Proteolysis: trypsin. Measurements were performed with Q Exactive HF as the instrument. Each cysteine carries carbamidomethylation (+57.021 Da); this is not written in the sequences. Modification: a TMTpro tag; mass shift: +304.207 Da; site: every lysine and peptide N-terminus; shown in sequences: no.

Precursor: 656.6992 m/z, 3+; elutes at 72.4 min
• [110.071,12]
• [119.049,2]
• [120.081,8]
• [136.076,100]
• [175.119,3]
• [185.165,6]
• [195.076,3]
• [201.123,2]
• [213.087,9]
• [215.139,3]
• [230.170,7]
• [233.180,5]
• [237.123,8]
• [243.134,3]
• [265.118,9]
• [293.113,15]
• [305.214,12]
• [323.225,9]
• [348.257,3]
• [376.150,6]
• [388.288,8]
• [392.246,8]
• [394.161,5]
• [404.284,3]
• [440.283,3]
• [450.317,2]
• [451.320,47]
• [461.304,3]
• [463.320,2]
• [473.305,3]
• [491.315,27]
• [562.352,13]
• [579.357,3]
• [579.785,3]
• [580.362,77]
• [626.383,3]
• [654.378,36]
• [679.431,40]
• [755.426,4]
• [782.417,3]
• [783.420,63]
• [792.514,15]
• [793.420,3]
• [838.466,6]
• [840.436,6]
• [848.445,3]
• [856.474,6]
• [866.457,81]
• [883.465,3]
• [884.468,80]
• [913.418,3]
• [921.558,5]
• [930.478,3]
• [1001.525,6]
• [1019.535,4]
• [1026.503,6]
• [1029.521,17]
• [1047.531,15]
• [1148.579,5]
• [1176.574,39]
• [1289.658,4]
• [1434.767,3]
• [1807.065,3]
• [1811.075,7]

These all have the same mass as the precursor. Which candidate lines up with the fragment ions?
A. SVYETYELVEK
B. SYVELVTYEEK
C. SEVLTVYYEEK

A
The b and y ion matches total 13 for A, 5 for B and 3 for C.

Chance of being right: 0.99
Annotation:
- 451.320: y1
- 580.362: y2
- 679.431: y3
- 792.514: y4
- 921.558: y5
- 392.246: b1
- 491.315: b2
- 654.378: b3
- 783.420: b4
- 884.468: b5
- 1047.531: b6
- 1176.574: b7
- 1289.658: b8
- 562.352: y2-18
- 473.305: b2-18
- 866.457: b5-18
- 1029.521: b6-18
- 463.320: a2
- 626.383: a3
- 755.426: a4
- 856.474: a5
- 1019.535: a6
- 1148.579: a7
- 215.139: int. EL-28
- 237.123: int. TY-28
- 243.134: int. EL
- 265.118: int. TY
- 293.113: int. YE
- 376.150: int. YET-18
- 394.161: int. YET
- 136.076: imm(Y)
- 305.214: whole tag